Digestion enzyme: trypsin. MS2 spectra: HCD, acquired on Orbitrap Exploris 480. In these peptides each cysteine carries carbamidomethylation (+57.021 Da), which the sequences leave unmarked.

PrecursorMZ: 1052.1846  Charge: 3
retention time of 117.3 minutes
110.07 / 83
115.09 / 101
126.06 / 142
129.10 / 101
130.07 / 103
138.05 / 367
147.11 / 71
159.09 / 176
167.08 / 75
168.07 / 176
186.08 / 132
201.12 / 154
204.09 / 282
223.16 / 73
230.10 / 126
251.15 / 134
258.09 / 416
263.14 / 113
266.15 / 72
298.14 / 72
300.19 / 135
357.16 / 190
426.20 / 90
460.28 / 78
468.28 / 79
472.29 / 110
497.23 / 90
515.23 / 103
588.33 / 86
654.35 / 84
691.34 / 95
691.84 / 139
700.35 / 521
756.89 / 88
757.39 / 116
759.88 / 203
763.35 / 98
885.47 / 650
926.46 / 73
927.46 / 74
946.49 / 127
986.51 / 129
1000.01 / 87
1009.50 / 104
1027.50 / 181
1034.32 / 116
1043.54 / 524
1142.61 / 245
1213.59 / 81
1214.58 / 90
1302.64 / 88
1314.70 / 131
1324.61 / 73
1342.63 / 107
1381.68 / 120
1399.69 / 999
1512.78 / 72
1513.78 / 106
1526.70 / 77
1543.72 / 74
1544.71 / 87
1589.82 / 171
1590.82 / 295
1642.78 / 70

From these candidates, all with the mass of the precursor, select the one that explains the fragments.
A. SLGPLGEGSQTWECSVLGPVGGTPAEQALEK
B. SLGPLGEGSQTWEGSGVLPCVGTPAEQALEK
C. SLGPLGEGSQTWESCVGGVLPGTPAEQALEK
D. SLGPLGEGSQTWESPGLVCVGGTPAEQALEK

B fits best. Matched b and y fragment ions: 13 for A, 21 for B, 13 for C and 14 for D.

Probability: 0.99
Annotation: y(1)-H2O (129.10), y(1) (147.11), imm(W) (159.09), b(2) (201.12), int(PC-CO) (230.10), int(PC) (258.09), int(PAE) (298.14), int(PCV) (357.16), int(PAEQ) (426.20), y(4) (460.28), b(5) (468.28), int(PCVGT) (515.23), y(5) (588.33), b(7) (654.35), y(13)-H2O^2 (691.34), y(13)-NH3^2 (691.84), y(13)^2 (700.35), y(14)^2 (756.89), y(14)^2+i (757.39), y(8) (885.47), b(10) (926.46), b(10)+i (927.46), y(9) (986.51), b(11)-H2O (1009.50), b(11) (1027.50), y(10) (1043.54), y(11) (1142.61), b(12) (1213.59), y(12) (1302.64), b(13)-H2O (1324.61), b(13) (1342.63), y(13)-H2O (1381.68), y(13) (1399.69), y(14) (1512.78), y(14)+i (1513.78), b(16) (1543.72), b(16)+i (1544.71), b(17) (1642.78)